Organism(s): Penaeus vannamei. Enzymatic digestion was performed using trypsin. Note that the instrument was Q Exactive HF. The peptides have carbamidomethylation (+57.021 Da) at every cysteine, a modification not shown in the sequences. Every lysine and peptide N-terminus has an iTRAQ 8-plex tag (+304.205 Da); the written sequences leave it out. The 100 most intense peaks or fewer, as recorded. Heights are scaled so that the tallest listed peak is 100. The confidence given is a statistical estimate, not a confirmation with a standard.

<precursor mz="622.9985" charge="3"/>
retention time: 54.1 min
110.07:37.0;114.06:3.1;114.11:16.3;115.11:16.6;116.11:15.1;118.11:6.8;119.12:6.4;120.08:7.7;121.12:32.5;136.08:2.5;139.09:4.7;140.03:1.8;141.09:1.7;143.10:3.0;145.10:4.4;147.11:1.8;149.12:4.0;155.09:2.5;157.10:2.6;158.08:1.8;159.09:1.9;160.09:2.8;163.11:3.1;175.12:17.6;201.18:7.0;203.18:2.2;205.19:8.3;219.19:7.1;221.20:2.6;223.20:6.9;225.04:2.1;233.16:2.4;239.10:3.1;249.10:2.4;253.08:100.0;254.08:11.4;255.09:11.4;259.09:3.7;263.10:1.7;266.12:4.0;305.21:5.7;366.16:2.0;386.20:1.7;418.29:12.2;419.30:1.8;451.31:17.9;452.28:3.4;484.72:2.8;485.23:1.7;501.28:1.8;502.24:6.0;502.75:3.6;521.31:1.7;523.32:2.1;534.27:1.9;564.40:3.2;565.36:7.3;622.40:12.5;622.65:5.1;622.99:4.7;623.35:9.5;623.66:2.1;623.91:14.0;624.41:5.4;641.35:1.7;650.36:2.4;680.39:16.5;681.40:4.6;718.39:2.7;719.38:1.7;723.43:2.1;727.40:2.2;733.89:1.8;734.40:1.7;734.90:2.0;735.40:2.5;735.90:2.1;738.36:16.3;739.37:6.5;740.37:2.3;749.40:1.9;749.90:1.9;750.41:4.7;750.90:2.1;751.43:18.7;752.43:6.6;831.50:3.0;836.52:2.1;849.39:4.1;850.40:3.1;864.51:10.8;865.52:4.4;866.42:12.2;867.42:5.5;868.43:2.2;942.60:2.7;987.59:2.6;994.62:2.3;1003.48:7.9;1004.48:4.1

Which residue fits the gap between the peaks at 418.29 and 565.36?
Peak-to-peak difference 147.07; matches phenylalanine (F), residue mass 147.07.

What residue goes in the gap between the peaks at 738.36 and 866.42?
The gap is 128.06, which matches glutamine (Q), residue mass 128.06.

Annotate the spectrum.
110.07 -> immonium H | 114.11 -> reporter | 115.11 -> reporter | 116.11 -> reporter | 118.11 -> reporter | 119.12 -> reporter | 121.12 -> reporter | 175.12 -> y1 | 386.20 -> y3-NH3 | 418.29 -> b1 | 419.30 -> b1 M+1 | 501.28 -> b6^2+ | 502.24 -> y8^2+ | 502.75 -> y8^2+ M+1 | 534.27 -> y4 | 565.36 -> b2 | 680.39 -> b3 | 681.40 -> b3 M+1 | 723.43 -> a4 | 738.36 -> y6 | 739.37 -> y6 M+1 | 740.37 -> y6 M+2 | 751.43 -> b4 | 752.43 -> b4 M+1 | 836.52 -> a5 | 849.39 -> y7-NH3 | 864.51 -> b5 | 865.52 -> b5 M+1 | 866.42 -> y7 | 867.42 -> y7 M+1 | 868.43 -> y7 M+2 | 1003.48 -> y8 | 1004.48 -> y8 M+1

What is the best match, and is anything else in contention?
1) LFDAIHQGFMIDR (99%)

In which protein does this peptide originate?
Prophenoloxidase 2 (A5JSX2), residues 315 to 327 (shared; other genes: 2).

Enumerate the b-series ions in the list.
b1, b2, b3, b4, b5 and b6.